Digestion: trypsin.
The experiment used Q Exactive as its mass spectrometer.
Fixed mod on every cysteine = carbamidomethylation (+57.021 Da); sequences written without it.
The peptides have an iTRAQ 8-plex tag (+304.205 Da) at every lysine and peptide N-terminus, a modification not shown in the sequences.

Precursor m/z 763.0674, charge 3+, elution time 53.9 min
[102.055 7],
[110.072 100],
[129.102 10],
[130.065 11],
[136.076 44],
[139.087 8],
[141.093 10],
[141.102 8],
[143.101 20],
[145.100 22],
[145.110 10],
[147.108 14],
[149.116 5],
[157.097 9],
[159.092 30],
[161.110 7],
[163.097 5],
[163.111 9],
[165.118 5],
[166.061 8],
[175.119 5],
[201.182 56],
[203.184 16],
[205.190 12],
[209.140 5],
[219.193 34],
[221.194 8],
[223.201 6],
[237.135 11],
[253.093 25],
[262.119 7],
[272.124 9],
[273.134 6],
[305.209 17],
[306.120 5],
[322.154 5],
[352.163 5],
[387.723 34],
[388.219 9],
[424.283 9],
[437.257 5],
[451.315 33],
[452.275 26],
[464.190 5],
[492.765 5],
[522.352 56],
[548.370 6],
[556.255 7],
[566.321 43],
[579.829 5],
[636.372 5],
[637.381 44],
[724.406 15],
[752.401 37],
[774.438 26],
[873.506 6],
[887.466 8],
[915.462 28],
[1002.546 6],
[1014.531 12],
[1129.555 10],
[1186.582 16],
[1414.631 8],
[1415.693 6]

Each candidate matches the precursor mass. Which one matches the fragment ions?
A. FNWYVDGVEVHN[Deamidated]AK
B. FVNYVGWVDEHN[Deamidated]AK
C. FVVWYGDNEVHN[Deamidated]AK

Answer: A
Totals of matched b and y ions: 16 for A, 6 for B and 9 for C.

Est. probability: 0.99
Fragment matches: 110.072 [H immonium], 522.352 [y2], 136.076 [Y immonium], 637.381 [y3], 566.321 [b2], 752.401 [b3], 387.723 [y4 2+], 451.315 [y1], 159.092 [W immonium], 915.462 [b4], 452.275 [b1], 774.438 [y4], 253.093 [int. HN[Deamidated]], 305.209 [cleaved tag], 1186.582 [b7], 724.406 [a3], 1014.531 [b5], 237.135 [int. VH], 1129.555 [b6], 129.102 [int. GV-CO], 157.097 [int. GV], 424.283 [a1], 272.124 [int. VDG], 887.466 [a4], 102.055 [E immonium], 873.506 [y5], 1002.546 [y6], 352.163 [int. VHN[Deamidated]], 437.257 [y5 2+], 209.140 [int. VH-CO], 464.190 [int. NWY], 579.829 [y8 2+]